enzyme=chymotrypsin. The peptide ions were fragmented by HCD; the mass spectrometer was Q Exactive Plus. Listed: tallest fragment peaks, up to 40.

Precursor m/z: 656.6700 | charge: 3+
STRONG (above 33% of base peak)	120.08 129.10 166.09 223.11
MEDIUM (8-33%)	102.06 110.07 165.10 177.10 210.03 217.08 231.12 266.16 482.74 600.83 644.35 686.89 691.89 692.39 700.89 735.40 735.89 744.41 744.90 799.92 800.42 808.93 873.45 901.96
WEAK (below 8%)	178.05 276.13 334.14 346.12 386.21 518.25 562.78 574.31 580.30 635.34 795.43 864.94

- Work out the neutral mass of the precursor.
  With 1.00728 as the proton mass, (m/z − 1.00728) × 3 = 1966.988 Da.

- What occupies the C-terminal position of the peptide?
  F = phenylalanine.

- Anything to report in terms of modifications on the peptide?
  No, nothing to report.

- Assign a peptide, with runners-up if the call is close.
  1. KHSNIVRLHDSISEEGF | high

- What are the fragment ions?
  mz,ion
102.06,imm E
110.07,imm H
120.08,imm F
166.09,y1
177.10,b3++
217.08,internal SE
223.11,y2
266.16,b2
334.14,y3-H2O
346.12,internal SEE
600.83,b10++
635.34,b11-H2O++
644.35,b11++
691.89,b12-H2O++
692.39,b12-H2O++ iso1
700.89,b12++
735.40,b13-H2O++
735.89,b13-NH3++
744.41,b13++
799.92,b14-H2O++
800.42,b14-NH3++
808.93,b14++
864.94,b15-NH3++
873.45,b15++
901.96,b16++

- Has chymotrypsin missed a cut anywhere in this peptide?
  Missed after L8; count 1.

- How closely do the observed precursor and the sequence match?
  With a calculated m/z of 656.6693, the error comes to +1.1 ppm.

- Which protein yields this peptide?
  Calcium/calmodulin-dependent protein kinase type II subunit beta (CAMK2B, Q13554), residues 69 to 85.

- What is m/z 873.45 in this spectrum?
  The ion b15++ gives the peak at m/z 873.45; it corresponds to the first 15 residues (KHSNIVRLHDSISEE), charge 2+.